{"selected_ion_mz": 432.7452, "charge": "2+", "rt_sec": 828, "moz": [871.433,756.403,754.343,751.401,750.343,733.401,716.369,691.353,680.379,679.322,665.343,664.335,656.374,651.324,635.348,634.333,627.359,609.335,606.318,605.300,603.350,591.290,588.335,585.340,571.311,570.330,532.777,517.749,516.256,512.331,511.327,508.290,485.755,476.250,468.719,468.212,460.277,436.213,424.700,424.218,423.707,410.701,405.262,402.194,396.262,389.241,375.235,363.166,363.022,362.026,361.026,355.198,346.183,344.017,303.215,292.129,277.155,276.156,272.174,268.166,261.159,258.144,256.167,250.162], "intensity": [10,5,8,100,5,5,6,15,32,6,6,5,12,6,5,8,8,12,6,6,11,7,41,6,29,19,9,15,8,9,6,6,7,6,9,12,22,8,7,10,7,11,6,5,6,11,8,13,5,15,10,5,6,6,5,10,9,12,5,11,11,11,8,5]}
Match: IYQALEK (confident, 99%)
Modified residues: none | Elemental formula: C40H65N9O12 | Monoisotopic mass: 863.4753 Da | Mass error: +0.7 ppm | Bond coverage: 5 of 6 | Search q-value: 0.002 | Observed mass: 863.476 Da | Termini: one end was not made by the enzyme | Residues the ladder does not order: E6-K7
Peak assignments:
258.144 → y2-H2O+
276.156 → y2+
277.155 → b2+
363.166 → internal YQA
389.241 → y3+
460.277 → y4+
476.250 → b4+
570.330 → y5-H2O+
571.311 → y5-NH3+
588.335 → y5+
751.401 → y6+

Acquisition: Sample species: Myxococcus xanthus DK 1622. The study asks how the phosphorylated single-domain response regulator EpsW activates exopolysaccharide biosynthesis in Myxococcus xanthus. It compares whole-cell proteomes of an epsW deletion mutant and wild type, and uses MiniTurbo proximity labelling (mTurbo-EpsW versus an sfGFP-mTurbo control) in wild type, difE and difD difG mutant backgrounds to find EpsW interaction partners. The sample: strain: DK1622 background; material: cells. Protease: trypsin. Instrument: Orbitrap Exploris 480, HCD.